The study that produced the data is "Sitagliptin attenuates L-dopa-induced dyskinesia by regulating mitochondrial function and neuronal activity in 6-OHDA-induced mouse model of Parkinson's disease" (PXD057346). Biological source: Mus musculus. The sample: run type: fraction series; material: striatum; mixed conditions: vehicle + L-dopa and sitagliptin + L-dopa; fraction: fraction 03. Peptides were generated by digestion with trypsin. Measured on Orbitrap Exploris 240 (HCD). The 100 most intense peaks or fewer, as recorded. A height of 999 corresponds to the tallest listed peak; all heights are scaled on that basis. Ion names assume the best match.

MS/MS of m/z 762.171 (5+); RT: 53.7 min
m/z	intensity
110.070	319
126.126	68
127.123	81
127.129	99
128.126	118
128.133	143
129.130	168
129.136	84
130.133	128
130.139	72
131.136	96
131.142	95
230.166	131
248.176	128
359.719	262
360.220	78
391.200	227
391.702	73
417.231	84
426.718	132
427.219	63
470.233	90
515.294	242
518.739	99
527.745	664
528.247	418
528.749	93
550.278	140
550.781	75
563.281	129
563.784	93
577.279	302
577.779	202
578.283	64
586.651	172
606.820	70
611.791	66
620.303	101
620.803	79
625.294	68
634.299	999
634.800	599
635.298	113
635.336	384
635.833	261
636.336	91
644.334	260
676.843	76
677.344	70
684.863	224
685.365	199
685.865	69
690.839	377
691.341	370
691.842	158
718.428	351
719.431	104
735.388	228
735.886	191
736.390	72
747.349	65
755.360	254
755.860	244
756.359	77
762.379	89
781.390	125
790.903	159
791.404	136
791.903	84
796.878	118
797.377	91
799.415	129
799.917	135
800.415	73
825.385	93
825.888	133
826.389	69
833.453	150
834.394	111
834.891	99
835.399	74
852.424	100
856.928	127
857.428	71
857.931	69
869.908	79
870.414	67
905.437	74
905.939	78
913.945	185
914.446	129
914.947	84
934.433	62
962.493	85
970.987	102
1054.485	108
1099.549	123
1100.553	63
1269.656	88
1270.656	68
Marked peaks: 718.428 y4, 359.719 y4++, 833.453 y5, 417.231 y5++, 962.493 y6, 1099.549 y7, 550.278 y7++, 606.820 y8++, 1269.656 y9, 635.336 y9++, 684.863 y10++, 735.388 y11++, 799.415 y12++, 856.928 y13++, 913.945 y14++, 515.294 b3, 644.334 b4, 781.390 b5, 391.200 b5++, 852.424 b6, 426.718 b6++, 470.233 b7++, 1054.485 b8, 527.745 b8++, 577.279 b9++, 634.299 b10++, 690.839 b11++, 755.360 b12++, 834.394 b14++, 869.908 b15++, 934.433 b16++, 790.903 y12-NH3++, 905.437 y14-NH3++, 518.739 b8-H2O++, 625.294 b10-H2O++, 796.878 b13-H2O++, 825.385 b14-H2O++, 825.888 b14-NH3++, 110.070 immonium H, 230.166 cleaved tag, 126.126 reporter, 127.123 reporter, 127.129 reporter, 128.126 reporter, 128.133 reporter, 129.130 reporter, 129.136 reporter, 130.133 reporter, 130.139 reporter, 131.136 reporter, 131.142 reporter, 360.220 y4++ iso1, 391.702 b5++ iso1, 427.219 b6++ iso1, 528.247 b8++ iso1, 528.749 b8++ iso2, 550.781 y7++ iso1, 577.779 b9++ iso1, 578.283 b9++ iso2, 634.800 b10++ iso1, 635.298 b10++ iso2, 635.833 y9++ iso1, 636.336 y9++ iso2, 685.365 y10++ iso1, 685.865 y10++ iso2, 691.341 b11++ iso1, 691.842 b11++ iso2, 719.431 y4 iso1, 735.886 y11++ iso1, 736.390 y11++ iso2, 755.860 b12++ iso1, 756.359 b12++ iso2, 791.404 y12-NH3++ iso1, 791.903 y12-NH3++ iso2, 797.377 b13-H2O++ iso1, 799.917 y12++ iso1, 800.415 y12++ iso2, 826.389 b14-NH3++ iso1, 834.891 b14++ iso1, 835.399 b14++ iso2, 857.428 y13++ iso1, 857.931 y13++ iso2, 870.414 b15++ iso1, 905.939 y14-NH3++ iso1, 914.446 y14++ iso1, 914.947 y14++ iso2, 1100.553 y7 iso1, 1270.656 y9 iso1
Best match: [+229.1629]-AVDEHASDVNLETGAELNDQTVGIHEN[+0.9840]GREK[+229.1629]
How sure: near certain
Close rivals: none
Chemical formula: C153[13C]8H258N44[15N]2O60
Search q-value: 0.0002
Source protein: STE20-like serine/threonine-protein kinase (Slk, O54988)
Location: 393-423
Organism: Mus musculus
Measured neutral mass: 3805.819 Da
Residues the ladder does not order: A1-D3, T13-G14, G28-K31